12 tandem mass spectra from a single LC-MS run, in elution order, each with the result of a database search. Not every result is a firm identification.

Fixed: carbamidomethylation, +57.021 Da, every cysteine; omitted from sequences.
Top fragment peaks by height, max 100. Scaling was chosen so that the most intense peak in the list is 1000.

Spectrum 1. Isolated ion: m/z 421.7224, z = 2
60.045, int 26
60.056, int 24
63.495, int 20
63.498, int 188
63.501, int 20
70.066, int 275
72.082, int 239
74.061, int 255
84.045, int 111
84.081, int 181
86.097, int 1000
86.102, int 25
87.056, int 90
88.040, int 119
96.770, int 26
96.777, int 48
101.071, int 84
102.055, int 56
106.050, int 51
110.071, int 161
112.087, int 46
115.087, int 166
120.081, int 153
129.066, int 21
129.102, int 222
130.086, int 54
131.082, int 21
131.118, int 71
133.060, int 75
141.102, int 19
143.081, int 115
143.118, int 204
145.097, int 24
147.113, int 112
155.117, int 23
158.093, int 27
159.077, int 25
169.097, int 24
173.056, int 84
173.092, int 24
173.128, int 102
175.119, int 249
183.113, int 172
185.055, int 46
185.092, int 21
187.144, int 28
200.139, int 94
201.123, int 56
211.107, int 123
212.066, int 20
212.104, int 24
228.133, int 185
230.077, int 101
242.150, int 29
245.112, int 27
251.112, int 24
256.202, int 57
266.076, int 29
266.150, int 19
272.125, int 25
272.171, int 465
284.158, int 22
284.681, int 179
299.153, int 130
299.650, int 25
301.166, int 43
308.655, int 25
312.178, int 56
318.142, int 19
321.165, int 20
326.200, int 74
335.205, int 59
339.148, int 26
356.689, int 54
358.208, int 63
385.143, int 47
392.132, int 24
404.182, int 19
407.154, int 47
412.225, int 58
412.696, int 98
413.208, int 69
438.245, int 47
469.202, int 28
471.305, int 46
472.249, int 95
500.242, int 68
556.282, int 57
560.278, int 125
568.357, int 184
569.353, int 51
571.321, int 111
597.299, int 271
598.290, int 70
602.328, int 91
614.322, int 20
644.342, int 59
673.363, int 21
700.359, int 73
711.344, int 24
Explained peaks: no assignments
Putative peptide: not identified
Measured neutral mass: 841.430 Da

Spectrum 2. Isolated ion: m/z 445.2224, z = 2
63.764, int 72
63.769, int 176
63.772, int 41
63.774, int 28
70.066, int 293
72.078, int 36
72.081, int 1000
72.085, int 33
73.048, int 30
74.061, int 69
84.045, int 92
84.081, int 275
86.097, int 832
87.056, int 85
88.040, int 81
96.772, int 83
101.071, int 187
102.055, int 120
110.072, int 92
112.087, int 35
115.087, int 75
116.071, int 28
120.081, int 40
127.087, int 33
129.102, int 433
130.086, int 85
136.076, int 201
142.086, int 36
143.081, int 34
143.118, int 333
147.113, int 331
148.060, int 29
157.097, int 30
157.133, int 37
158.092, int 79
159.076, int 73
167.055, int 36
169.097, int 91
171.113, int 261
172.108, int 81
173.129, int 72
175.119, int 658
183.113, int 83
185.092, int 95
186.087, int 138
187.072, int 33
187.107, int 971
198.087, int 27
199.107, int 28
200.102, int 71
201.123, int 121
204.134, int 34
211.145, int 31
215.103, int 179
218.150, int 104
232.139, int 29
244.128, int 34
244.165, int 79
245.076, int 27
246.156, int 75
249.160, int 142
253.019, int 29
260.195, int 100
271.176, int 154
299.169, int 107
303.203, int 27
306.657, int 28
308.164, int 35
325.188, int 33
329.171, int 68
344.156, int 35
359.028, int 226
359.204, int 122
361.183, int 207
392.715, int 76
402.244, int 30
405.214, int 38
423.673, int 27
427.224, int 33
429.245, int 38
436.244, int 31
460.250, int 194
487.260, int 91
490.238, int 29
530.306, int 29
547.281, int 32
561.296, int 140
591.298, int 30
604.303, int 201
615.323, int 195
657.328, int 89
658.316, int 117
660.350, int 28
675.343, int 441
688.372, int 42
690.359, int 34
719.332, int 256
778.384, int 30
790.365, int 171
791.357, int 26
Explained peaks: y1 +R = 175.12 | y4 +GLD = 460.25 | y5 +S = 547.28 | y6 +G = 604.30 | y7 +D = 719.33 | y8 +A = 790.37 | b2 +VA = 171.11 | y1-NH3 = 158.09 | a2 = 143.12 | imm(V) = 72.08 | imm(L/I) = 86.10 | imm(D) = 88.04 | imm(R-NH3) = 112.09
Putative peptide: VADGSGLDR (fairly confident, 90%)
Modified residues: none
Backbone bonds with an ion: 6 of 8
Measured neutral mass: 888.430 Da

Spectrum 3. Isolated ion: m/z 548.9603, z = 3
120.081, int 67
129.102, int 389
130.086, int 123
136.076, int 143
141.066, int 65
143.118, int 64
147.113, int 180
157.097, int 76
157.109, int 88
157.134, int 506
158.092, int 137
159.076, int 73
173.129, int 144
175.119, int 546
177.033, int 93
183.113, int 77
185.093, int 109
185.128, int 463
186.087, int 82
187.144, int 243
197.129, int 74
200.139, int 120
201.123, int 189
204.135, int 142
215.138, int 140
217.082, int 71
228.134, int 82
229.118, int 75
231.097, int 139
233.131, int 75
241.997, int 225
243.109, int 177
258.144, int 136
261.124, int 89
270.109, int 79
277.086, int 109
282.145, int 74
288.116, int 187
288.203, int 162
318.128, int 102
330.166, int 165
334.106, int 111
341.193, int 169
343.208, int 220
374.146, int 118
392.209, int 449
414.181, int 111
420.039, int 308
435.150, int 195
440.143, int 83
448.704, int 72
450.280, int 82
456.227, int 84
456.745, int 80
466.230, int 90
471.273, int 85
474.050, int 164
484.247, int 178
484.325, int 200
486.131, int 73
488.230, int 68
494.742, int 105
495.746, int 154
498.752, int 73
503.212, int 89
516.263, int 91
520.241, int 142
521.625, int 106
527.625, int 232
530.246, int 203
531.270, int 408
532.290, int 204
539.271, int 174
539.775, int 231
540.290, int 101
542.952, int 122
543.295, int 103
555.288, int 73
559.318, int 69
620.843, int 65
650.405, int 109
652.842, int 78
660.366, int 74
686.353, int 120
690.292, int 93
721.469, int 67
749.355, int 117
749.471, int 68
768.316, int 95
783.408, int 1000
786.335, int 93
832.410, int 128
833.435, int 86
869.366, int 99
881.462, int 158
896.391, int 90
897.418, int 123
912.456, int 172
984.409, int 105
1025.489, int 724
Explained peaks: y1 +K = 147.11 | y2 +G = 204.14 | y3 +H = 341.19 | y4 +D = 456.23 | y5 +V = 555.29 | y7 +GH = 749.36 | y8 +M(ox) = 896.39 | y8++ = 448.70 | b4 = 450.28 | b6 +VT = 650.41 | b7 +V = 749.47 | b12++ = 652.84 | y1-H2O = 129.10 | y1-NH3 = 130.09 | y8-CH4SO = 832.41 | a7 = 721.47 | parent-CH4SO+++ = 527.63 | parent-H2O+++ = 542.95 | parent-NH3+++ = 543.30
Putative peptide: RPPVVTVM(ox)GHVDHGK (fairly confident, 90%)
Modified residues: oxidation on M8
Backbone bonds with an ion: 9 of 14
Measured neutral mass: 1643.859 Da

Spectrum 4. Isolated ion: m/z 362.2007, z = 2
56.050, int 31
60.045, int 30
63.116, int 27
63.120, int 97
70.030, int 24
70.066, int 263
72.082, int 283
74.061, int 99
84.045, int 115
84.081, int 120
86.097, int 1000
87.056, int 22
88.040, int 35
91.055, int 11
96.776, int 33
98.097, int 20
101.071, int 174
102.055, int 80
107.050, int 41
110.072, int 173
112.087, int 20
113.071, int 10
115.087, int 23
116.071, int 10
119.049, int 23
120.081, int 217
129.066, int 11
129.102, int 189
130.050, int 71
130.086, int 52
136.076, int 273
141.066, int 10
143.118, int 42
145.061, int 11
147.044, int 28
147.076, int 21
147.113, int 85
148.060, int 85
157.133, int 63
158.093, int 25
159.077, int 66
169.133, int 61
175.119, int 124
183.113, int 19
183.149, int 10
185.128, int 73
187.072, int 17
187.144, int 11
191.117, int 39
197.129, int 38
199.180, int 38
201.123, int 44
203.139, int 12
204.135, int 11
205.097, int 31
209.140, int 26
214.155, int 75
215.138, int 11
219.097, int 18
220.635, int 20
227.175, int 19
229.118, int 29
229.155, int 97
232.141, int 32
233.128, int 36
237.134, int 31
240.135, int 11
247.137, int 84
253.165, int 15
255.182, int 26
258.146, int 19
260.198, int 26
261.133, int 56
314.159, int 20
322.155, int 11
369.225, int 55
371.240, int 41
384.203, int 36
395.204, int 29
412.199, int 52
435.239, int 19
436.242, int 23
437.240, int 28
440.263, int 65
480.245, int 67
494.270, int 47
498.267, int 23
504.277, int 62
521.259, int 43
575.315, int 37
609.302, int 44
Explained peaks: no assignments
Putative peptide: unknown
Measured neutral mass: 722.387 Da

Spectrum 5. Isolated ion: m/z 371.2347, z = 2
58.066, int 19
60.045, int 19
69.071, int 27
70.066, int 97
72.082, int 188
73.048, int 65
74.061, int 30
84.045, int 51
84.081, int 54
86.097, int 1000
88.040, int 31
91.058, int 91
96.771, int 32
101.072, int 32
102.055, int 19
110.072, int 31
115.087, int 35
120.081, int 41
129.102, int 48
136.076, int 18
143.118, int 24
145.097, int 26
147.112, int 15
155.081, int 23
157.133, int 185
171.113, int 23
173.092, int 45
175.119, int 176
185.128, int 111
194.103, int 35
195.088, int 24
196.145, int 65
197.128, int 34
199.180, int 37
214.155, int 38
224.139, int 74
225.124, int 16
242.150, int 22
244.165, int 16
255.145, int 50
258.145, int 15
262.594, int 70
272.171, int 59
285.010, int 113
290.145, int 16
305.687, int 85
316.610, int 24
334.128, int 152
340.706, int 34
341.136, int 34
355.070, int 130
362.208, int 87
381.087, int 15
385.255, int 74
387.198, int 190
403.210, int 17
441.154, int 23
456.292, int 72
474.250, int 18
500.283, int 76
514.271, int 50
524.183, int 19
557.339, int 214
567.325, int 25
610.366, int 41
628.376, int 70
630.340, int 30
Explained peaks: y1 +R = 175.12 | y2 +P = 272.17 | y3 +L = 385.26 | y4 +A = 456.29 | y5 +T = 557.34 | y6 +A = 628.38 | b2 +LA = 185.13 | y2-NH3 = 255.15 | y6-H2O = 610.37 | y6-H2O++ = 305.69 | a2 = 157.13 | internal-AT-CO = 145.10 | internal-AT-H2O = 155.08 | internal-AT = 173.09 | imm(P) = 70.07 | imm(T) = 74.06 | imm(L/I) = 86.10
Putative peptide: LATALPR (fairly confident, 95%)
Modified residues: none
Backbone bonds with an ion: 6 of 6
Measured neutral mass: 740.455 Da

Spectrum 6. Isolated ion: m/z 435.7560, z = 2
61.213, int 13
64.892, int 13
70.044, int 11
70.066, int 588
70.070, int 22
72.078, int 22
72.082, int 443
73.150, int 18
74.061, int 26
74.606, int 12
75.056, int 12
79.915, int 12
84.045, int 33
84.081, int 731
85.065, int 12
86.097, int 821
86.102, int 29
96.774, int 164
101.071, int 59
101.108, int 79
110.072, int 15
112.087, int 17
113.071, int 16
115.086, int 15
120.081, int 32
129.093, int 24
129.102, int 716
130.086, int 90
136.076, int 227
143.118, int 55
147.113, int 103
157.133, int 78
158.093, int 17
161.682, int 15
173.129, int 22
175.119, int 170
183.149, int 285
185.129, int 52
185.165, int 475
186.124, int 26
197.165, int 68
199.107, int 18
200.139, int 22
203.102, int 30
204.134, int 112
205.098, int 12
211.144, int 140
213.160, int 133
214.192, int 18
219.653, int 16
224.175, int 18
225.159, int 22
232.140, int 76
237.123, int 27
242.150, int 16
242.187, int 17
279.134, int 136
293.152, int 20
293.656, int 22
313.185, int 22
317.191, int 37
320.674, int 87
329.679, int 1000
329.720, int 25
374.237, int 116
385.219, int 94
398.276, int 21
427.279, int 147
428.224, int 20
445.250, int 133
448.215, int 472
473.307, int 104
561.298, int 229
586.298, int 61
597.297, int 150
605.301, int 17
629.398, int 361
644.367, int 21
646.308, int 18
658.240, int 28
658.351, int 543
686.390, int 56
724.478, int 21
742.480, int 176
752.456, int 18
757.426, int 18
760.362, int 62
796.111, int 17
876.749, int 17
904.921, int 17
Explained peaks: y1 +R = 175.12 | y2 +G = 232.14 | y4 +SE = 448.22 | y5 +L = 561.30 | y6 +P = 658.35 | y6++ = 329.68 | y7 +V = 757.43 | b2 +LV = 213.16 | y1-NH3 = 158.09 | y6-H2O++ = 320.67 | a2 = 185.17 | internal-PL-CO = 183.15 | internal-PL = 211.14 | imm(P) = 70.07 | imm(V) = 72.08 | imm(E-H2O) = 84.05 | imm(L/I) = 86.10 | imm(R-NH3) = 112.09
Putative peptide: LVPLSEGR (fairly confident, 90%)
Modified residues: none
Backbone bonds with an ion: 6 of 7
Measured neutral mass: 869.497 Da

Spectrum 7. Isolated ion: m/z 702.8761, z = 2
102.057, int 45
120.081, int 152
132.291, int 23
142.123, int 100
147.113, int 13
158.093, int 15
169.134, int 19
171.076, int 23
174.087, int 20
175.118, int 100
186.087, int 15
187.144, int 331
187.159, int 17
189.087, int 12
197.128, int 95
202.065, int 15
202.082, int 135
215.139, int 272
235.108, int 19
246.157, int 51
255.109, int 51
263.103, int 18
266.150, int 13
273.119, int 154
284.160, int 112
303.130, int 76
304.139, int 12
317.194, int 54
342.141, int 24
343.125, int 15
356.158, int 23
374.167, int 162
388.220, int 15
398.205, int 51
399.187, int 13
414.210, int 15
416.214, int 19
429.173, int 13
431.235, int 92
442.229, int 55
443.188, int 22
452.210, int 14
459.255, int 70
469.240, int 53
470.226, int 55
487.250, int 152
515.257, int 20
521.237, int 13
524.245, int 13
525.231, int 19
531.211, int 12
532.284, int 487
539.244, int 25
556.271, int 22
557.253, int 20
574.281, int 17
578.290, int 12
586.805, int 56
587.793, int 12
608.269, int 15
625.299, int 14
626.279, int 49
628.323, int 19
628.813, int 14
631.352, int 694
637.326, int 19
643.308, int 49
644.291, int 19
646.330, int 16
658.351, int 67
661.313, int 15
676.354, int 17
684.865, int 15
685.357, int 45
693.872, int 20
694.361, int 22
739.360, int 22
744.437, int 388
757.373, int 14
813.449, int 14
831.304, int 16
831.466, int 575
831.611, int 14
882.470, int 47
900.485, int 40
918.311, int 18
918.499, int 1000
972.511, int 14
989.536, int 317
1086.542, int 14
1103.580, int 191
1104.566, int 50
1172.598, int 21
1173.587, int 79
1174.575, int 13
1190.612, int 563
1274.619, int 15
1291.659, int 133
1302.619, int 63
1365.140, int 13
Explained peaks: no assignments
Putative peptide: unknown
Measured neutral mass: 1403.738 Da

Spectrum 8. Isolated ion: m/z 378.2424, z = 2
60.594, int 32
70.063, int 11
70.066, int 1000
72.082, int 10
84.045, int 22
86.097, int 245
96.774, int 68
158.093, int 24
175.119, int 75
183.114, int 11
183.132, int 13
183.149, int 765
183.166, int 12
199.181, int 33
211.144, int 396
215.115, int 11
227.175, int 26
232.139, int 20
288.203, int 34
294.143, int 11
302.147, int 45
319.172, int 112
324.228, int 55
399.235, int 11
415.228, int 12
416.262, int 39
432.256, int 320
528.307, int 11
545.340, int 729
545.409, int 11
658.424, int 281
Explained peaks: y1 +R = 175.12 | y2 +G = 232.14 | y3 +S = 319.17 | y4 +L = 432.26 | y5 +L = 545.34 | y6 +L = 658.42 | b2 +PL = 211.14 | b3 +L = 324.23 | y1-NH3 = 158.09 | y2-NH3 = 215.12 | y3-NH3 = 302.15 | y4-NH3 = 415.23 | a2 = 183.15 | internal-LL-CO = 199.18 | internal-LL = 227.18 | imm(P) = 70.07 | imm(L/I) = 86.10
Putative peptide: PLLLSGR (tentative, 45%) / PIILSGR (tentative, 45%)
I/L variants: identical fragment masses.
Measured neutral mass: 754.470 Da

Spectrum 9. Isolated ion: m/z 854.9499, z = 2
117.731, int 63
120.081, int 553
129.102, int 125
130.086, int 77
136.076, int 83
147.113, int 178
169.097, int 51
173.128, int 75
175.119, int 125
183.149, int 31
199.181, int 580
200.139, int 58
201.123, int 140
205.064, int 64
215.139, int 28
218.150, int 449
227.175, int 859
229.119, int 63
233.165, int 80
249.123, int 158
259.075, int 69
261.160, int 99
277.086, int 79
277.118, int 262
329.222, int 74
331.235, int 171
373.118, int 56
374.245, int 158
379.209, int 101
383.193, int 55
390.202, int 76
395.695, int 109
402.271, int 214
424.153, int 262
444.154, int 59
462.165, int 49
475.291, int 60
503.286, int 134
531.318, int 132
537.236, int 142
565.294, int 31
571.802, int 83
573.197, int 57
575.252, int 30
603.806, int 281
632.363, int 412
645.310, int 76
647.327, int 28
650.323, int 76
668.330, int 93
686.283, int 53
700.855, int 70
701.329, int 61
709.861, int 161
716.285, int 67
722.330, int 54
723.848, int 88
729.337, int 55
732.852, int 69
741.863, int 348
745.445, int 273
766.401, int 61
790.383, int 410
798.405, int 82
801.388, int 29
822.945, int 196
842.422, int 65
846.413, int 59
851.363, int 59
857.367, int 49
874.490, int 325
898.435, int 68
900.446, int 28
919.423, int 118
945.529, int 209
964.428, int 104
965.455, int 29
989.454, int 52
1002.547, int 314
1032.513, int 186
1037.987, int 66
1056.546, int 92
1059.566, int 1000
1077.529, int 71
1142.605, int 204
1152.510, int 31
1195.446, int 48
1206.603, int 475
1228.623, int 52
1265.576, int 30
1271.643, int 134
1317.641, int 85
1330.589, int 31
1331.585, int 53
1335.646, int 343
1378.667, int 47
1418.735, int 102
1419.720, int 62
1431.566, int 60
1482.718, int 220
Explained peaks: no assignments
Putative peptide: unidentified
Measured neutral mass: 1707.885 Da

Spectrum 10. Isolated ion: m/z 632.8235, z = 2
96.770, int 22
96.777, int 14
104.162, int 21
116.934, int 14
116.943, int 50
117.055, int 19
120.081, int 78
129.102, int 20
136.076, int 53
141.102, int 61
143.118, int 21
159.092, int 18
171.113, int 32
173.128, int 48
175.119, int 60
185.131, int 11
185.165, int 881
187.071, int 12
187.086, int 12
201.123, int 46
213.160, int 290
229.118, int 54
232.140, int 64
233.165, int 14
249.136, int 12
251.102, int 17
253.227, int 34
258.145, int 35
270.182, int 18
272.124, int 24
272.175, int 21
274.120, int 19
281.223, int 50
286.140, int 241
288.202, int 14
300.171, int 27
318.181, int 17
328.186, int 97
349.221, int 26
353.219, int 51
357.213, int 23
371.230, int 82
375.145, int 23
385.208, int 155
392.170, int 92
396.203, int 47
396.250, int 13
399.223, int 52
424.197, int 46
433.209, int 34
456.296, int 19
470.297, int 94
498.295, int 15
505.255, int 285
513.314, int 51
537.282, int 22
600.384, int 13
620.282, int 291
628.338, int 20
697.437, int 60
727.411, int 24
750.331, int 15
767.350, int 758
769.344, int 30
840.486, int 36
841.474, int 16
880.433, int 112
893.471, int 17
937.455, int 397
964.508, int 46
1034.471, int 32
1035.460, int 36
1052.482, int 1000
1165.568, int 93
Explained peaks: y1 +R = 175.12 | y5 = 620.28 | y6 +F = 767.35 | y7 +L = 880.43 | y8 +G = 937.46 | y9 +D = 1052.48 | y10 +L = 1165.57 | b2 +VL = 213.16 | b3 +D = 328.19 | b4 +G = 385.21 | b5 +L = 498.30 | y6-NH3 = 750.33 | y9-H2O = 1034.47 | y9-NH3 = 1035.46 | a2 = 185.17 | a4 = 357.21 | a5 = 470.30 | internal-GL-CO = 143.12 | internal-GL = 171.11 | internal-LD-CO = 201.12 | internal-LD = 229.12 | internal-LC = 274.12 | internal-LDG = 286.14 | internal-GLF = 318.18 | internal-LDGL = 399.22 | internal-DGLF = 433.21 | imm(F) = 120.08
Putative peptide: VLDGLFGLCDR (confident, 98%)
Modified residues: only the fixed ones
Backbone bonds with an ion: 7 of 10
Measured neutral mass: 1263.632 Da

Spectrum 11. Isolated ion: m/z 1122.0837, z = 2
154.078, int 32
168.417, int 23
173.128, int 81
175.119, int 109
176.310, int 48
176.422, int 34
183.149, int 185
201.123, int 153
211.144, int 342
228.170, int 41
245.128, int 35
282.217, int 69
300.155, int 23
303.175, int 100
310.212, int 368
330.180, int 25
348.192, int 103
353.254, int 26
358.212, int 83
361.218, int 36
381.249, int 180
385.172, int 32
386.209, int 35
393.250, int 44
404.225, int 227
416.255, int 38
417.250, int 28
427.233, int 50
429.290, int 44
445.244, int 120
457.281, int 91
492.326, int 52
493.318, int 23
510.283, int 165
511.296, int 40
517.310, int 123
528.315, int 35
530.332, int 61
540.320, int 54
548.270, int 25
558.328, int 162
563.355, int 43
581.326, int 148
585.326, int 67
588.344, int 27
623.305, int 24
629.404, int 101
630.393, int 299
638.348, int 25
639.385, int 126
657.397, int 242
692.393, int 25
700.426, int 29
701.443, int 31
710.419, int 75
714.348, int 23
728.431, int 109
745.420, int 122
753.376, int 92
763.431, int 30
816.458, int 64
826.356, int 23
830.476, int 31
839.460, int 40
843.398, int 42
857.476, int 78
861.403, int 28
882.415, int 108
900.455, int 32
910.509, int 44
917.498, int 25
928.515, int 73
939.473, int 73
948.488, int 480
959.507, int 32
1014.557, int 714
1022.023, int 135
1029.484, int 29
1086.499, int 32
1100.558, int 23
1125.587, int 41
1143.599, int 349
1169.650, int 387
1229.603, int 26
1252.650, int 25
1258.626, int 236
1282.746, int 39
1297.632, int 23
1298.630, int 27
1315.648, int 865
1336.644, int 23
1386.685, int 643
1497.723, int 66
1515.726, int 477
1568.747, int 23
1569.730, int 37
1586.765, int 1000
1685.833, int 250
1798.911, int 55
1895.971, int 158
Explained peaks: y1 +R = 175.12 | y2 +Q = 303.18 | y3 +T = 404.23 | y4 +L = 517.31 | y5 +L = 630.39 | y6 +D = 745.42 | y7 +A = 816.46 | y8 +T = 917.50 | y9 +P = 1014.56 | y10 +E = 1143.60 | y11 +D = 1258.63 | b11 = 1100.56 | b12 +E = 1229.60 | y10-H2O = 1125.59 | internal-ADL = 300.16 | internal-PIV = 310.21 | internal-LFP = 358.21 | internal-PTAD = 385.17 | internal-FPIV = 457.28
Putative peptide: ALFPIVDAASDEPTADLLTQR (confident, 98%)
Modified residues: none
Backbone bonds with an ion: 11 of 20
Measured neutral mass: 2242.153 Da

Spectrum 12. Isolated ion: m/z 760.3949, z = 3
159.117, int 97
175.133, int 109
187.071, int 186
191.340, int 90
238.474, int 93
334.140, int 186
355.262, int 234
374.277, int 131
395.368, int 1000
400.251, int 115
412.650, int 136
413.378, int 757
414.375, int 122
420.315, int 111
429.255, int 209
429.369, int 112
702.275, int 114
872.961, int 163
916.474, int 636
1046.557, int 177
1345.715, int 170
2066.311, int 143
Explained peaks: no assignments
Putative peptide: unidentified
Measured neutral mass: 2278.163 Da

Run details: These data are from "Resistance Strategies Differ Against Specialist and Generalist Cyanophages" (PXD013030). Experimental condition: organism: Synechococcus; treatment: cyanophage infection. The proteins were cleaved with trypsin. Note that the data were acquired on Q Exactive with HCD fragmentation.